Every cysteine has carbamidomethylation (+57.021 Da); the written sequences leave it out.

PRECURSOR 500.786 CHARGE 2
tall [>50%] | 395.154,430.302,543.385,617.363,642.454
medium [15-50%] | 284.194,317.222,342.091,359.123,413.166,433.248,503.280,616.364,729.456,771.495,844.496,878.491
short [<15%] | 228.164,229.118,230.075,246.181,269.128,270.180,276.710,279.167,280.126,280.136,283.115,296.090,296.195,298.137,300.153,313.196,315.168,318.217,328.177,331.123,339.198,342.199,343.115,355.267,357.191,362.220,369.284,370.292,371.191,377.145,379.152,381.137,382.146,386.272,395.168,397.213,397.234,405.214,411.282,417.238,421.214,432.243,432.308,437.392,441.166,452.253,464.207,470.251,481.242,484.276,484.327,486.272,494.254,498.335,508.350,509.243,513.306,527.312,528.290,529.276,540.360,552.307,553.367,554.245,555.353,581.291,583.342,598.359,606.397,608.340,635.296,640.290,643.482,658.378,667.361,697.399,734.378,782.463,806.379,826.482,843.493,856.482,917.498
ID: DNEVIIGLK
P(correct): 0.99
Also possible: n/a
Calculated monoisotopic mass: 999.5601 Da; Bond coverage: 5 of 8; Source protein: Protein efr3 (efr3, O59817); Organism: Schizosaccharomyces pombe
Assigned peaks:
- 543.385: y5+
- 642.454: y6+
- 430.302: y4+
- 771.495: y7+
- 342.091: b3-NH3+
- 359.123: b3+
- 317.222: y3+
- 284.194: int. IIG
- 342.199: int. EVI
- 230.075: b2+
- 441.166: b4-NH3+
- 554.245: b5-NH3+
- 331.123: a3+

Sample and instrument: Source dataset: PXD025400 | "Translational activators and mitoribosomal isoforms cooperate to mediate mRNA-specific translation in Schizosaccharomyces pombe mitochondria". The sample comes from Schizosaccharomyces pombe 927. Conditions of this sample: material: mitochondria; extract: anti-cMyc immunoprecipitate. The proteins underwent trypsin digestion. The spectra were recorded on timsTOF Pro.